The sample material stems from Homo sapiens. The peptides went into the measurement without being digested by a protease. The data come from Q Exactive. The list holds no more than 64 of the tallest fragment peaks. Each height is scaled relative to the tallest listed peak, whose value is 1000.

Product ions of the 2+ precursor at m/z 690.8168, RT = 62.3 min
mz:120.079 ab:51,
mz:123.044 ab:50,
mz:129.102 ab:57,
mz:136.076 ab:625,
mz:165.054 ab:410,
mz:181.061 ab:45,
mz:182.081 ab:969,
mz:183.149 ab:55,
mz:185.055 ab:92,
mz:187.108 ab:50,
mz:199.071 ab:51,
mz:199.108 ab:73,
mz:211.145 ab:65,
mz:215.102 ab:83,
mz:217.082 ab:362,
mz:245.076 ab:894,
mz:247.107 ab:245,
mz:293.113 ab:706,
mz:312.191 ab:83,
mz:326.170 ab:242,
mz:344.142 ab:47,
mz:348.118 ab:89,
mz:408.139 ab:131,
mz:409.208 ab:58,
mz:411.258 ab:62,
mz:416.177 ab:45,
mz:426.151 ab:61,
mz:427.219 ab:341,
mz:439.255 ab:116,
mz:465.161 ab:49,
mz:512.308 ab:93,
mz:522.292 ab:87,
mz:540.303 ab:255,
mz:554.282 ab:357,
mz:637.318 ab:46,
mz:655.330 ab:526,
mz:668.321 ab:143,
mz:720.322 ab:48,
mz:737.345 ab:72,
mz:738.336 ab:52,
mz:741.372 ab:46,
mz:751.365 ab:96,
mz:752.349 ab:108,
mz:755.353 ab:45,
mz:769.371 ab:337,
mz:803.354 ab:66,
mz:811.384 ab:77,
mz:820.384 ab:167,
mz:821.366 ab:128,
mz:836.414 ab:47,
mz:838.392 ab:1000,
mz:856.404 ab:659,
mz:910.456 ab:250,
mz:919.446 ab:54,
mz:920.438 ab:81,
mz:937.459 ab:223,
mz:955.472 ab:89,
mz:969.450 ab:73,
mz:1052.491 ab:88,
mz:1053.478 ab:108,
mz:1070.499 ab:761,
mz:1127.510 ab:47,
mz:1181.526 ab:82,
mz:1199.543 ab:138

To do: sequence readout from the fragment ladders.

Converting the precursor at m/z 690.8168 (2+) to neutral mass gives 1379.619 Da.

b series, read from the N-terminus, starting from a proton (1.007):
b2 199.108: +198.101 = possibly P + T
b3 312.191: +113.083 = L/I
b4 427.219: +115.028 = D
b5 540.303: +113.084 = L/I
b6 655.330: +115.027 = D
b7 769.371: +114.041 = N
b8 856.404: +87.033 = S
b9 955.472: +99.068 = V
b10 1070.499: +115.027 = D
b11 1199.543: +129.044 = E
From the end of the b ladder to the whole peptide (MH+, less water): 163.07 = Y

So far the sequence reads (198.101 Da)LDLDNSVDEY, with masses in place of the unread parts. Any L could be I.

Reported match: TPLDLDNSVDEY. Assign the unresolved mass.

198.101 = TP (calculated 198.100)
Whole peptide: calculated 1379.609 Da, measured 1379.619.

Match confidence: 98%
Assignments: 182.08: y1, 426.15: y3, 199.11: b2, 312.19: b3, 427.22: b4, 540.30: b5, 655.33: b6, 769.37: b7, 856.40: b8, 955.47: b9, 1070.50: b10, 1199.54: b11, 293.11: y2-H2O, 408.14: y3-H2O, 409.21: b4-H2O, 522.29: b5-H2O, 637.32: b6-H2O, 751.37: b7-H2O, 752.35: b7-NH3, 838.39: b8-H2O, 937.46: b9-H2O, 1052.49: b10-H2O, 1053.48: b10-NH3, 1181.53: b11-H2O, 512.31: a5, 741.37: a7, 183.15: int PL-CO, 187.11: int SV, 211.15: int PL, 215.10: int VD, 217.08: int DE-CO, 245.08: int DE, 326.17: int PLD, 344.14: int DLD, 416.18: int DNSV, 439.26: int PLDL, 554.28: int PLDLD, 668.32: int PLDLDN, 136.08: Imm-Y